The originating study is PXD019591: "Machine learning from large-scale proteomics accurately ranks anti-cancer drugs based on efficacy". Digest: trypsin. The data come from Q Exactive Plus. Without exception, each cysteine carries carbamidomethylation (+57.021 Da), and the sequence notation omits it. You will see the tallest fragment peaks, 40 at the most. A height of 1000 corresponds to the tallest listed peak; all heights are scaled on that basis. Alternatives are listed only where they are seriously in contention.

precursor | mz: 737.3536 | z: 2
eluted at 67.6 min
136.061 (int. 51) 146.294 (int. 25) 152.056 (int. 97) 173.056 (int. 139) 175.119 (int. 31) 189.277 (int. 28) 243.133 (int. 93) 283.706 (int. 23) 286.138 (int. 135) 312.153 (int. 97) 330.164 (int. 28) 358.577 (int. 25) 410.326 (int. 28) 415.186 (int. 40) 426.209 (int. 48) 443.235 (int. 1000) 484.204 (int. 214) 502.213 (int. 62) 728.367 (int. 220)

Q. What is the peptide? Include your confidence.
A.
1. [Carbamyl]-ELESMIGIDPGNR	very likely

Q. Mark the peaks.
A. y(4) at 443.235, y(7) at 728.367, b(4)-H2O at 484.204, b(1) at 173.056, b(2) at 286.138, internal LES-H2O at 312.153, internal LE at 243.133, b(4) at 502.213, y(4)-NH3 at 426.209, b(3) at 415.186, y(1) at 175.119, internal LES at 330.164

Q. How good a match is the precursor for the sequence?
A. Error in ppm: -0.2 (calculated m/z 737.3537).

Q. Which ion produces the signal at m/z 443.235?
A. At m/z 443.235: y(4), corresponding to the last 4 residues (PGNR), charge 1+.

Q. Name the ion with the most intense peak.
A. m/z 443.235 corresponds to y(4), i.e. the last 4 residues (PGNR), charge 1+.

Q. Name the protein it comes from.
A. D-glutamate cyclase, mitochondrial (DGLUCY, Q7Z3D6), residues 297 to 309.